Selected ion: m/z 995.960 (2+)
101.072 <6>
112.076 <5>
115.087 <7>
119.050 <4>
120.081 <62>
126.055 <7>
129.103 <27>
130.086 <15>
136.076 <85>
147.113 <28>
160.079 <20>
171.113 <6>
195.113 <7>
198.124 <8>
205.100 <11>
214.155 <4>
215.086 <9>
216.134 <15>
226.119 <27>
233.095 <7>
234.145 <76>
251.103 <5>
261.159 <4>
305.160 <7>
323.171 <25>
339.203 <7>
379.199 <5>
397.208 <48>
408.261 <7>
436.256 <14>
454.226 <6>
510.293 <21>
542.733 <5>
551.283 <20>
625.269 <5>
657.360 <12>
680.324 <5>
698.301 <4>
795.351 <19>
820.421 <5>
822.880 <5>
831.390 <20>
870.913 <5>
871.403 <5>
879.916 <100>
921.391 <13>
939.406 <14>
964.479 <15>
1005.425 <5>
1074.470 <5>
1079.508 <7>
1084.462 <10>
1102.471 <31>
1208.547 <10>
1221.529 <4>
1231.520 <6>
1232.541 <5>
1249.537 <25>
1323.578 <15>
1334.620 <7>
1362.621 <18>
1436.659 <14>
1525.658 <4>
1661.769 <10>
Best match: MTPPQLDEDGSYFLYSK (confident, 99%)
Intensity explained: 77%
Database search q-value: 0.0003
Precursor neutral mass: 1989.905 Da
Marked peaks: imm. Q at 101.072 | imm. F at 120.081 | y1-H2O at 129.103 | y1-NH3 at 130.086 | imm. Y at 136.076 | y1 at 147.113 | int(PP) at 195.113 | int(PQ-CO) at 198.124 | a2 at 205.100 | b2-H2O at 215.086 | y2-H2O at 216.134 | int(PQ) at 226.119 | b2 at 233.095 | y2 at 234.145 | int(SY) at 251.103 | int(FL) at 261.159 | int(PPQ) at 323.171 | int(PQL) at 339.203 | y3-H2O at 379.199 | y3 at 397.208 | int(PPQL) at 436.256 | y4 at 510.293 | int(PPQLD) at 551.283 | y5 at 657.360 | int(PPQLDE) at 680.324 | int(PQLDED) at 698.301 | y6 at 820.421 | y14-NH3²⁺ at 822.880 | y14²⁺ at 831.390 | y15-H2O²⁺ at 870.913 | y15-NH3²⁺ at 871.403 | y15²⁺ at 879.916 | y8 at 964.479 | y9 at 1079.508 | b10 at 1084.462 | y10 at 1208.547 | y11 at 1323.578 | y12 at 1436.659 | y14 at 1661.769

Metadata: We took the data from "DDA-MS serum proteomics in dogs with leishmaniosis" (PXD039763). The sample derives from Canis lupus familiaris. Experimental condition: material: serum; extract: SCX elution 100 mM NH4HCO3. For digestion, trypsin was used. Data acquired on Q Exactive.